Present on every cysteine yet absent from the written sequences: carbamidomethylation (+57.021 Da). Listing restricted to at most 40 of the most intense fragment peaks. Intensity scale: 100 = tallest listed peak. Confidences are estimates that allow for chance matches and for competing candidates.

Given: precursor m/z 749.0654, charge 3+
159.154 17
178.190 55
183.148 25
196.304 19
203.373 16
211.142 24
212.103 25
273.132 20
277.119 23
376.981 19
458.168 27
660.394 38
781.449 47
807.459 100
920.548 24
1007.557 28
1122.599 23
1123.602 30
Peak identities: 660.394: y_6, 807.459: y_7, 920.548: y_8, 1007.557: y_9, 1122.599: y_10, 781.449: b_7, 1123.602: b_10, 183.148: int(PI-CO), 211.142: int(PI), 212.103: int(PN), 458.168: int(PNMD)
Possible peptides:
  NKPIQSLPNMDSIFSEALLK, probability 90%
Theoretical neutral mass: 2244.1824 Da | Matched intensity: 70% | Bonds covered: 6 of 19 | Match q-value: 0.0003 | Source protein: Peroxisomal bifunctional enzyme (EHHADH, Q08426) | Residues: 200-219 | Measured neutral mass: 2244.174 Da | Peptide ends: one end was not made by the enzyme | Residues the ladder does not order: N1-L7, P8-M10, S15-K20

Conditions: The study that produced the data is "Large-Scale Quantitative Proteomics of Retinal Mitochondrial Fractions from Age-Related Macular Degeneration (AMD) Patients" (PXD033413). Sample origin: Homo sapiens. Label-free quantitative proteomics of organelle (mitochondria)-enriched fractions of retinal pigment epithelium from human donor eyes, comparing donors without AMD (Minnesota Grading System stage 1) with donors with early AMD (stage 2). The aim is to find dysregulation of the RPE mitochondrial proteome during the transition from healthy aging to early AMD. Recorded for this sample: material: retinal pigment epithelium, organelle-enriched fraction; clinical group: early AMD (Minnesota Grading System stage 2). The digestion used trypsin. MS instrument: Orbitrap Fusion Lumos.